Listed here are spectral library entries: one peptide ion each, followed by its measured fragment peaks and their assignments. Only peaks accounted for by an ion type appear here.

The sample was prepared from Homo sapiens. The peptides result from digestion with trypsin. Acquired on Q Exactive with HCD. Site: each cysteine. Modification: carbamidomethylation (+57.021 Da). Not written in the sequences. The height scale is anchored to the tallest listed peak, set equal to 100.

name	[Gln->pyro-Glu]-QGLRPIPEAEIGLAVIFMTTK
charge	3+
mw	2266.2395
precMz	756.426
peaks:
171.113|22 int. GL
213.159|21 int. VI
227.103|27 int. PE
242.150|26 int. GLA
243.135|18 int. EI
248.161|17 y2
261.159|18 int. IF
298.138|18 int. PEA
349.207|21 y3
480.249|23 y4
627.312|39 y5
648.384|58 b6
740.407|32 y6
839.471|35 y7
874.476|38 b8
910.507|21 y8
945.512|26 b9
1046.563|29 a10
1074.557|100 b10
1080.611|33 y10
1244.661|53 b12
Probability correct: 90%